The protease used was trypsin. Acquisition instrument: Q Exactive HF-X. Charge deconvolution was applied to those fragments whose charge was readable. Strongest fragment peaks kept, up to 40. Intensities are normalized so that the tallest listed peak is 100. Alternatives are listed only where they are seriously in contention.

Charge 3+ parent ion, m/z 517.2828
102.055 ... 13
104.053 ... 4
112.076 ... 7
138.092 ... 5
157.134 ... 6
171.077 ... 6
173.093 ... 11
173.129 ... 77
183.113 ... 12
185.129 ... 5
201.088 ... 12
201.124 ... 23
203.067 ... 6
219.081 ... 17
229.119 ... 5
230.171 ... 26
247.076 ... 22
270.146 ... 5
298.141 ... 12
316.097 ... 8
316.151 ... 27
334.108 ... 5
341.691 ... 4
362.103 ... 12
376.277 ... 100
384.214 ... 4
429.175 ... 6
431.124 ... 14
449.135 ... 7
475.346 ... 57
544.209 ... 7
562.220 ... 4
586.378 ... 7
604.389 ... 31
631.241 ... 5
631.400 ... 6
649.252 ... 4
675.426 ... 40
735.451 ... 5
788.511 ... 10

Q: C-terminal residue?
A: K (lysine).

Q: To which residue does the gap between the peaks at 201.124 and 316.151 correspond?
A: With a residue mass of 115.027, aspartate (D) matches the gap of 115.027.

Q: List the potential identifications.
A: {"SLDMDSIIAEVK[TMT6plex]": "99%"}

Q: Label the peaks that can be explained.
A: 376.277 -> y1, 173.129 -> a2, 475.346 -> y2, 675.426 -> y4, 604.389 -> y3, 316.151 -> b3, 230.171 -> intact tag, 201.124 -> b2, 247.076 -> int(DM), 219.081 -> int(DM-CO), 102.055 -> immonium E, 201.088 -> int(AE), 183.113 -> b2-H2O, 298.141 -> b3-H2O, 362.103 -> int(DMD), 173.093 -> int(AE-CO), 788.511 -> y5, 316.097 -> int(MDS-H2O), 449.135 -> int(DMDS), 586.378 -> y3-H2O, 544.209 -> b5-H2O, 203.067 -> int(DS), 157.134 -> int(IA-CO), 334.108 -> int(MDS), 185.129 -> int(IA), 631.241 -> b6-H2O, 229.119 -> int(LD), 649.252 -> b6, 104.053 -> immonium M, 562.220 -> b5

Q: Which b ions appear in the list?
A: b2, b3, b5 and b6.

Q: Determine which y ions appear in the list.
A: y1, y2, y3, y4 and y5.

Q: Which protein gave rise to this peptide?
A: Keratin, type II cytoskeletal 8 (KRT8, P05787), residues 253 to 264.

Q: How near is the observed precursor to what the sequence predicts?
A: Theoretical m/z = 517.2830, thus error = -0.4 ppm.